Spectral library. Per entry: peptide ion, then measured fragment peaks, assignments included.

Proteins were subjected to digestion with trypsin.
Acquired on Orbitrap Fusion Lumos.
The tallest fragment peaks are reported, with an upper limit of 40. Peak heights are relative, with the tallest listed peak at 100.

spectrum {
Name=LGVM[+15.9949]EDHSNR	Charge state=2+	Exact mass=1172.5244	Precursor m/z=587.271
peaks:
129.103 = 42
136.076 = 100
147.113 = 22
175.119 = 18 y1
185.165 = 52
192.102 = 38
237.124 = 43
247.110 = 20
260.200 = 18
261.158 = 22
265.119 = 14
270.183 = 26 b3
333.133 = 15
420.685 = 37 y7-64^2
452.683 = 62 y7^2
470.219 = 18 y8-64^2
471.257 = 13
472.238 = 29
472.729 = 15
498.731 = 62 y9-64^2
502.217 = 41 y8^2
513.254 = 69 y4
530.729 = 61 y9^2
546.268 = 15 b5
555.273 = 89 precursor-64^2
577.793 = 16
578.276 = 49
628.278 = 34 y5
675.347 = 76
705.345 = 15
757.327 = 63 y6
840.363 = 42 y7-64
844.411 = 20
900.422 = 15
904.362 = 44 y7
908.400 = 33
944.440 = 41
961.460 = 38
1009.450 = 23
1060.495 = 18
}
Reliability: 99%

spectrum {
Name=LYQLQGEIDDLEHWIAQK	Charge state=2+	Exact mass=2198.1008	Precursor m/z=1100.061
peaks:
159.092 = 21 W immonium
178.304 = 63
200.104 = 18 int. AQ
242.151 = 23 int. QL
249.160 = 51 a2
275.172 = 17 y2
277.154 = 31 b2
292.130 = 35 int. YQ
310.159 = 26
346.211 = 48 y3
405.216 = 100 b3
428.216 = 26 int. LQGE
637.327 = 19
645.379 = 39 y5
782.438 = 52 y6
902.986 = 19
959.449 = 19
1139.593 = 21 y9
1254.625 = 32 y10
1367.734 = 29
1368.717 = 29
1550.509 = 27
1553.771 = 44 y13
1554.762 = 54 b13
1664.851 = 27
}
Reliability: 99%

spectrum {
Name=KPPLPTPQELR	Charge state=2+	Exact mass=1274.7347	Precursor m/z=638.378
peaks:
120.081 = 26
129.103 = 30
136.076 = 14
147.113 = 11
173.092 = 10
175.088 = 17
175.119 = 17 y1
201.087 = 15
201.124 = 11
234.124 = 10
262.153 = 16
267.135 = 18
272.125 = 10
278.115 = 11
282.182 = 10
288.205 = 11 y2
334.142 = 16
401.216 = 12
430.200 = 13
544.283 = 10
574.330 = 100 y10^2
587.391 = 10
601.344 = 21
615.290 = 22
628.825 = 12
630.314 = 22
631.314 = 24
700.414 = 12
714.356 = 23
744.391 = 11
771.447 = 26
827.439 = 20
830.473 = 11
840.460 = 42 y7
843.492 = 27
862.445 = 17
886.478 = 20
959.516 = 13
990.509 = 12
1050.596 = 63 y9
}
Reliability: 99%